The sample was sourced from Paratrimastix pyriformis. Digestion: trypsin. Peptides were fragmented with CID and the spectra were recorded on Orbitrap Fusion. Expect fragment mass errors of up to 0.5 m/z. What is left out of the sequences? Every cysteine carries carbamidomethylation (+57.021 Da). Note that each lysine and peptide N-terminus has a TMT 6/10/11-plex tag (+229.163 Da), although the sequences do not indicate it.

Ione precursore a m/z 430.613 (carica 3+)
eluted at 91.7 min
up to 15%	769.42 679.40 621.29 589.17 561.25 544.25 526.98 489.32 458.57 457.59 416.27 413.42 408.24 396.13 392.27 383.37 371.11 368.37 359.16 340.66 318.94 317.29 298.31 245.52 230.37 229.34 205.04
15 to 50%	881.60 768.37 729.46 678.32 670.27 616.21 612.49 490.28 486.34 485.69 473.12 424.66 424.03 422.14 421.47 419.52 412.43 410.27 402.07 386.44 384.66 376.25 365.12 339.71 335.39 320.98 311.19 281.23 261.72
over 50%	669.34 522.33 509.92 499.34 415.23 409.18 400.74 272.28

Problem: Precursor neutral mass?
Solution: Evaluating 3 × (m/z − 1.00728) gives 1288.817 Da.

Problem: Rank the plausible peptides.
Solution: LGVIGVLHPR, 0.99

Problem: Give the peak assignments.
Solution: {"261.72": "y4 2+", "272.28": "y2", "311.19": "y5 2+", "335.39": "b5 2+", "339.71": "y6 2+", "384.66": "b6 2+", "409.18": "y3", "410.27": "y3 isotope", "499.34": "b3", "509.92": "b8 2+", "522.33": "y4", "612.49": "b4", "621.29": "y5", "669.34": "b5", "670.27": "b5 isotope", "678.32": "y6", "679.40": "y6 isotope", "768.37": "b6", "769.42": "b6 isotope", "881.60": "b7"}

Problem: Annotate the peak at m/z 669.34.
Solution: At m/z 669.34: b5, corresponding to the first 5 residues (LGVIG), charge 1+.